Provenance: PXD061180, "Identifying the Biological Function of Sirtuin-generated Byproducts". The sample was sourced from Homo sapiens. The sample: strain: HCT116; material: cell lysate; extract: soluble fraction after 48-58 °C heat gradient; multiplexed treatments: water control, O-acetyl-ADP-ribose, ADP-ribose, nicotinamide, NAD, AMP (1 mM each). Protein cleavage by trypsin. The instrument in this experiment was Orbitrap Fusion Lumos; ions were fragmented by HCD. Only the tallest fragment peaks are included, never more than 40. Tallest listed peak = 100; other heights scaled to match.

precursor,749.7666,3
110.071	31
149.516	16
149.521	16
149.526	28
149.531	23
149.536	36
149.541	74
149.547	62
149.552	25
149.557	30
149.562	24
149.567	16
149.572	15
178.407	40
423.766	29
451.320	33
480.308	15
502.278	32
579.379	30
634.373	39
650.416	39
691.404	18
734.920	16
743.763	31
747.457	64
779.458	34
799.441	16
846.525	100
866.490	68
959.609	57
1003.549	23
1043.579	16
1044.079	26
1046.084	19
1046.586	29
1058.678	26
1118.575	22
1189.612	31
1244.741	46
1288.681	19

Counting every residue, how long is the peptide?
Number of residues: 15.

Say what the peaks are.
- 451.32: y1+ +K(tmtpro)
- 579.38: y2+ +Q
- 650.42: y3+ +A
- 779.46: y4+ +E
- 866.49: y5+ +S
- 1003.55: y6+ +H
- 502.28: y6++
- 1118.58: y7+ +D
- 1189.61: y8+ +A
- 1288.68: y9+ +V
- 634.37: b3+ +(tmtpro)-TVE
- 747.46: b4+ +L
- 846.53: b5+ +V
- 959.61: b6+ +I
- 1058.68: b7+ +V
- 1244.74: b9+ +AD
- 691.40: b10++ +H
- 734.92: b11++ +S
- 799.44: b12++ +E
- 743.76: precursor-H2O+++
- 110.07: imm H

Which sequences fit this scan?
#1 (tmtpro)-TVELVIVADHSEAQK(tmtpro) | 99%

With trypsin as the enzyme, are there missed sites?
None present.

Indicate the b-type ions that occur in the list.
b3, b4, b5, b6, b7, b9, b10, b11 and b12.

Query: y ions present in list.
y1, y2, y3, y4, y5, y6, y7, y8 and y9.